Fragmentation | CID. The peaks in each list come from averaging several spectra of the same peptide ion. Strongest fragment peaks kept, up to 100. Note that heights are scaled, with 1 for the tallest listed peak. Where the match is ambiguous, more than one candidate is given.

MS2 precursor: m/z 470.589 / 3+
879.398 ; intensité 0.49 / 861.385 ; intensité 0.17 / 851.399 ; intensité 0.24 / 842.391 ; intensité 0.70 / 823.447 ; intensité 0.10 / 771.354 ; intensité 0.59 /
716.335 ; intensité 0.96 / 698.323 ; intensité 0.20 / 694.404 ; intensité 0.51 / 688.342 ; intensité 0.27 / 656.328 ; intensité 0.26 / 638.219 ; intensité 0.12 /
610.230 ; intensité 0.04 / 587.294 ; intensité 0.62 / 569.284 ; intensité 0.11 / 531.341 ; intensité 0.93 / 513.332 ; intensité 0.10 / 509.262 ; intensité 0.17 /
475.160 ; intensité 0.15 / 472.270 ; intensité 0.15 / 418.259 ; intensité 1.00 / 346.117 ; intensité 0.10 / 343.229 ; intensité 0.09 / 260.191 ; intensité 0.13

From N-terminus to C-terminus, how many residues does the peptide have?
Residues: 12.

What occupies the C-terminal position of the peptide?
Lysine (K).

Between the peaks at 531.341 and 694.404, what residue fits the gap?
The gap comes to 163.063. The residue that fits is tyrosine (Y), residue mass 163.063.

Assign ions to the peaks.
260.191 y_2 +IK, 418.259 y_4 +SA, 531.341 y_5 +I, 694.404 y_6 +Y, 823.447 y_7 +E, 343.229 b_3 +KIT, 472.270 b_4 +E, 587.294 b_5 +D, 716.335 b_6 +E, 879.398 b_7 +Y, 513.332 y_5-H2O, 569.284 b_5-H2O, 698.323 b_6-H2O, 861.385 b_7-H2O, 688.342 a_6, 851.399 a_7, 346.117 TED internal, 475.160 TEDE internal

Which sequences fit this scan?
{"KITEDEYISAIK": "99%"}

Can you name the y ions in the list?
y2, y4, y5, y6 and y7.

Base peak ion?
m/z 418.259 is identified as y_4, representing the last 4 residues (SAIK), charge 1+.